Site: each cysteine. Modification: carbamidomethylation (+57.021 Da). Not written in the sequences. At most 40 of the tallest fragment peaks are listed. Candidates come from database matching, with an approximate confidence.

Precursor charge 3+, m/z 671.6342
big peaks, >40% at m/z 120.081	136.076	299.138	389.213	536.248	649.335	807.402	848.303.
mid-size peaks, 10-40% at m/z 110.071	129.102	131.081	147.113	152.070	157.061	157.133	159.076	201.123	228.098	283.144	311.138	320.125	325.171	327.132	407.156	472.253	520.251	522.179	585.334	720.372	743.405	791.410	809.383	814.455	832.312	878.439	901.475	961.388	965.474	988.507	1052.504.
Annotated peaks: -
Candidate: unassigned
Neutral mass: 2011.881 Da

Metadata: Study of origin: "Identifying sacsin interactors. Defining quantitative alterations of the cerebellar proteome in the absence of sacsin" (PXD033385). Organisms in this study: Homo sapiens and Mus musculus. Experimental condition: strain: C57BL/6; material: cerebellum; genotype: wild type; extract: whole tissue lysate (8 M urea); method: Orbitrap Exploris 480. Protein cleavage by trypsin. Acquired with HCD fragmentation.